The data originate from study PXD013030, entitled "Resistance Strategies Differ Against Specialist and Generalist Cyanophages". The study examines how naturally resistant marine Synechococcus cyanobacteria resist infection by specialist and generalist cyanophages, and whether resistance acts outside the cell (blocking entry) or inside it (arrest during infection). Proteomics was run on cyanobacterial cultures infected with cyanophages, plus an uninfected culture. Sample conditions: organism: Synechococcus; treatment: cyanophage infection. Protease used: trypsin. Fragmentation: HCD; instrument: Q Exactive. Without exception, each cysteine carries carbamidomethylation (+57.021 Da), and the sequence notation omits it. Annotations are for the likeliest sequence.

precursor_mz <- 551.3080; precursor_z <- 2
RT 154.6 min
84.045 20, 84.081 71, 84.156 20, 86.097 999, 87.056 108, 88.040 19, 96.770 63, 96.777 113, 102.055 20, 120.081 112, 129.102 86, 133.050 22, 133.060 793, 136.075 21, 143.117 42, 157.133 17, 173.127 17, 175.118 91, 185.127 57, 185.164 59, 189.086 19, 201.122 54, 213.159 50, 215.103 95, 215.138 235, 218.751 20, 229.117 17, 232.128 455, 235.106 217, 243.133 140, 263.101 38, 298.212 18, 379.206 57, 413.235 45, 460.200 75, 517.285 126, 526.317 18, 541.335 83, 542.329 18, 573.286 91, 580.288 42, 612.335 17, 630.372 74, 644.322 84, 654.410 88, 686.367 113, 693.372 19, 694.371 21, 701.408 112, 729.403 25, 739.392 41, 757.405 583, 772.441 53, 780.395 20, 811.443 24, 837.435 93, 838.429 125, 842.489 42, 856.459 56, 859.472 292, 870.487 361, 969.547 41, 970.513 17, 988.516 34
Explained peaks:
175.118: y(1)+
517.285: y(4)+
630.372: y(5)+
701.408: y(6)+
772.441: y(7)+
859.472: y(8)+
988.516: y(9)+
243.133: b(2)+
970.513: y(9)-H2O+
215.138: a(2)+
84.045: immonium E-H2O
86.097: immonium L/I
102.055: immonium E
Proposed peptides:
1. LESAALGWVR	highly likely
Molecular formula: C50H80N14O14
Theoretical neutral mass: 1100.5978 Da
Error: +3.3 ppm
Matched intensity: 32%
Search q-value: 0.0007
Neutral mass: 1100.601 Da
Termini: one end was not made by the enzyme
Residues whose order the peaks leave open: G7-V9